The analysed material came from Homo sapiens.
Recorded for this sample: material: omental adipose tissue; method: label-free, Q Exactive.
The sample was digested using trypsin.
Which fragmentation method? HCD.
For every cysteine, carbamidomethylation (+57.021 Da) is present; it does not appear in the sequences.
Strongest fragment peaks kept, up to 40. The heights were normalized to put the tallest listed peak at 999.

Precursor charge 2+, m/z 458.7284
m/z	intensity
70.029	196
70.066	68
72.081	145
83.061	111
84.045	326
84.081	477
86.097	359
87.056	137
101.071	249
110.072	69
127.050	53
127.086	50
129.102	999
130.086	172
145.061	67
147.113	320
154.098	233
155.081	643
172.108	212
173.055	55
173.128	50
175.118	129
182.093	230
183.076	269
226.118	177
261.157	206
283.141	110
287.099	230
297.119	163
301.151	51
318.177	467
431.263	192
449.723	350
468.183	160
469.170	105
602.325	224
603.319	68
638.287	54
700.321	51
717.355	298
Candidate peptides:
1) QAN[+0.9840]GNLGNK | 0.75
2) QANGN[+0.9840]LGNK | 0.25
Species: Homo sapiens; Measured neutral mass: 915.442 Da
Fragment ions for the first candidate: {"y1-H2O": 129.102, "imm. K-NH3": 84.081, "y3": 318.177, "imm. L/I": 86.097, "precursor-H2O(2+)": 449.723, "imm. Q-NH3": 84.045, "y1": 147.113, "y7": 717.355, "b2-NH3": 183.076, "a1": 101.071, "int N[+0.9840]GN": 287.099, "b2-H2O": 182.093, "y6": 602.325, "a2": 172.108, "y2": 261.157, "y4": 431.263, "y1-NH3": 130.086, "b3-H2O": 297.119, "b5-H2O": 468.183, "imm. N": 87.056, "b5-NH3": 469.170, "int N[+0.9840]G-CO": 145.061, "int N[+0.9840]G": 173.055, "b7-H2O": 638.287, "y3-NH3": 301.151, "y7-NH3": 700.321}